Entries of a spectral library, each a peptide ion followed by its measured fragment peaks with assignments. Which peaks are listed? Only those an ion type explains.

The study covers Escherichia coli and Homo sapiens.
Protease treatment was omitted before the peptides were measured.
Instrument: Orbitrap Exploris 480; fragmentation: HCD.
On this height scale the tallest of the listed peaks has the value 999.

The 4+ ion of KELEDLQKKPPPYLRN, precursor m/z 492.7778
136.076 733 imm Y
240.134 185 b2-H2O
380.213 158 y6++
402.248 296 y3
428.737 315 y7++
548.304 160 b9-NH3++
565.310 568 y4
596.339 192 b10-H2O++
597.296 211 b5-H2O
598.265 227 b5-NH3
612.347 401 y10-NH3++
615.299 459 b5
645.341 158 y5-NH3
662.363 999 y5
728.382 146 b6
759.418 289 y6
856.467 498 y7
984.540 150 b8
ID confidence: 99%

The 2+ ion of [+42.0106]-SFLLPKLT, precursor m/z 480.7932
120.066 66 y1
120.081 999 imm F
130.050 17 b1
183.150 31 int LP-CO
211.144 49 int LP
215.139 18 y2-H2O
226.155 674 int PK
233.167 149 int FL-CO
242.185 28 int KL
249.123 10 a2
259.108 664 b2-H2O
261.160 119 int FL
277.118 270 b2
339.239 373 int LPK
343.235 12 y3-H2O
361.245 131 y3
362.205 82 a3
372.192 14 b3-H2O
390.203 256 b3
440.287 69 y4-H2O
452.324 192 int LLPK
458.298 780 y4
503.285 14 b4
553.371 40 y5-H2O
571.382 404 y5
666.461 11 y6-H2O
684.465 100 y6
841.515 11 b7
ID confidence: 99%